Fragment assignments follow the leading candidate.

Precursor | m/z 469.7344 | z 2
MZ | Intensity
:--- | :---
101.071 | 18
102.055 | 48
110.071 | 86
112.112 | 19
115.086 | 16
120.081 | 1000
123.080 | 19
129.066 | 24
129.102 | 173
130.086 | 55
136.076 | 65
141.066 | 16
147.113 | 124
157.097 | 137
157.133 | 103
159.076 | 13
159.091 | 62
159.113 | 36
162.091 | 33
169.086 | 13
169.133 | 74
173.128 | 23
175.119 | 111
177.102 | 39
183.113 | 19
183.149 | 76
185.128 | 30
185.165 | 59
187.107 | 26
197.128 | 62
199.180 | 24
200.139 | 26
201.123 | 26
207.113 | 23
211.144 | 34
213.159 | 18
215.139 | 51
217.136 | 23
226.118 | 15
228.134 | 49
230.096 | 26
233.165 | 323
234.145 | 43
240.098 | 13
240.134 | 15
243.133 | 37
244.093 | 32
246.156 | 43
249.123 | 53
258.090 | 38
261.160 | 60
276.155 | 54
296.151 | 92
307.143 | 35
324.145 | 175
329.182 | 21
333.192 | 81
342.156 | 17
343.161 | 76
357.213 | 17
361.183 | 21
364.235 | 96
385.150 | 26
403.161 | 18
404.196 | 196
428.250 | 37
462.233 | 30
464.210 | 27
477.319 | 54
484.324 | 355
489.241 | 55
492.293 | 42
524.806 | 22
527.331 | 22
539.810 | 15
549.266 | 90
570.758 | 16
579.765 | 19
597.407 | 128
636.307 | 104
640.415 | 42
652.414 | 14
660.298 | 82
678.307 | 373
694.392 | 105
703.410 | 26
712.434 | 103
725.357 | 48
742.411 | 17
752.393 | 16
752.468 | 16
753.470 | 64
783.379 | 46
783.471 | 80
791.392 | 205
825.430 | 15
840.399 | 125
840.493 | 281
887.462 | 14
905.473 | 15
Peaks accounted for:
mz,ion
147.113,y1
276.155,y2
462.233,y3
549.266,y4
678.307,y5
791.392,y6
261.160,b2
129.102,y1-H2O
130.086,y1-NH3
660.298,y5-H2O
233.165,a2
385.150,internal ESW-H2O
403.161,internal ESW
102.055,immonium E
120.081,immonium F
159.091,immonium W
First choice: FLESWEK (high, 99%)
Elemental formula: C45H63N9O13; Precursor mass error: -0.3 ppm; Explained intensity: 38%; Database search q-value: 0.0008; Order not fixed by the main ion series: none

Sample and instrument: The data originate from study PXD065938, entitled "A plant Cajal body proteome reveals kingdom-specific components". Organism of origin: Nicotiana benthamiana. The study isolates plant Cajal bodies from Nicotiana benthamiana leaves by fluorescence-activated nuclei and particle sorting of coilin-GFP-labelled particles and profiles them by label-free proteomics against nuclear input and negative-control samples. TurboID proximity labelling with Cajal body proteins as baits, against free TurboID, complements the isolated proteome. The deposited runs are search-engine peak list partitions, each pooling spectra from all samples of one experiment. Sample conditions: material: leaf nuclear fractions and isolated Cajal bodies; extract: fluorescence-activated sorted nuclei and particles, crosslink reversed; method: label-free, Orbitrap Exploris 480, top20 HCD; pooled peak list. Protease: trypsin. Processing: isotope clusters collapsed and converted to charge 1; other peaks left as measured.